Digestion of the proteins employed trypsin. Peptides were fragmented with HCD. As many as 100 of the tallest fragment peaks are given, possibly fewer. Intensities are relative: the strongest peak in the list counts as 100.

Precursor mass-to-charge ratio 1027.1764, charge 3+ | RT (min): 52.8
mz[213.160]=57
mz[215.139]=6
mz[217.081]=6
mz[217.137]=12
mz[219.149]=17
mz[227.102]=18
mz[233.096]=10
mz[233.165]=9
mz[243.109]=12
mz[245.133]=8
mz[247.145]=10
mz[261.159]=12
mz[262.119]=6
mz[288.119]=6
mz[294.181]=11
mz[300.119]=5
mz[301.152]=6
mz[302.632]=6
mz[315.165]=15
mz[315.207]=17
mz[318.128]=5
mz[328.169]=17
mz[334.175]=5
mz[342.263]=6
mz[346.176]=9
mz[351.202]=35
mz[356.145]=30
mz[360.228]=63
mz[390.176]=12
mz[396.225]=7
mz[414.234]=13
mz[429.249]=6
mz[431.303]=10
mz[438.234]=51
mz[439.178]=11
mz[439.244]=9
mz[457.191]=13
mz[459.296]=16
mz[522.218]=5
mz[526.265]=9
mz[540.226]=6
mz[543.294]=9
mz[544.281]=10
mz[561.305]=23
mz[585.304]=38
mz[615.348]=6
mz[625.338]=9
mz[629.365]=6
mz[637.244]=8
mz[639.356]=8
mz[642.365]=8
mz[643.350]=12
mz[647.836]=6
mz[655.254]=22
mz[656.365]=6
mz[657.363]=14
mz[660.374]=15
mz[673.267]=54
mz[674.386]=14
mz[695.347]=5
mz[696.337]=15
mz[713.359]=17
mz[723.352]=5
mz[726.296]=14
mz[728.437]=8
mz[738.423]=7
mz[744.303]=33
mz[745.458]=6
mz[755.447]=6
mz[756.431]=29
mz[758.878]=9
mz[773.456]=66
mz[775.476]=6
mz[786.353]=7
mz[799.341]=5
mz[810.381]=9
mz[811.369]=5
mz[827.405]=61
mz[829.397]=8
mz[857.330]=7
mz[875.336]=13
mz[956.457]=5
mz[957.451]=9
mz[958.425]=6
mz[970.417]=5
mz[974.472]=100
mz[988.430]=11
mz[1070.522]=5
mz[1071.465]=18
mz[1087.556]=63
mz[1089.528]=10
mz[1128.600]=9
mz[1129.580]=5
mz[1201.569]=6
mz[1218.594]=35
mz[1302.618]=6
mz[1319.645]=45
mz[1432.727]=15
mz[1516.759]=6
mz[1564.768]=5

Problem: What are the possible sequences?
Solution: VLFVSNLPEETTDAMLTMLFNQFSGFK
Est. probability: 0.99

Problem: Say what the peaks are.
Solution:
213.16: b2
215.14: internal LT
217.08: internal TD
217.14: internal ML-CO
219.15: internal FV-CO
227.10: internal PE
233.10: internal TM
233.17: internal LF-CO
243.11: internal NQ
245.13: internal ML
247.15: internal FV
261.16: internal LF
262.12: internal FN
288.12: internal TDA
294.18: y2
300.12: internal TTD-H2O
301.15: internal VSN
315.17: internal SNL
318.13: internal TTD
334.18: y3-NH3
351.20: y3
356.15: internal PEE
360.23: b3
390.18: internal FNQ
414.23: internal VSNL
431.30: a4
438.23: y4
457.19: internal PEET
459.30: b4
544.28: y9 2+
585.30: y5
642.37: b6-H2O
643.35: b6-NH3
660.37: b6
673.27: internal PEETTD
695.35: y6-H2O
696.34: y6-NH3
713.36: y6
745.46: a7
755.45: b7-H2O
756.43: b7-NH3
773.46: b7
810.38: y7-NH3
827.41: y7
956.46: y8-H2O
957.45: y8-NH3
974.47: y8
1070.52: y9-NH3
1087.56: y9
1128.60: b10
1201.57: y10-NH3
1218.59: y10
1302.62: y11-NH3
1319.65: y11
1432.73: y12
1516.76: b14

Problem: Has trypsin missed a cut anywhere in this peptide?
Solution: Count: 0.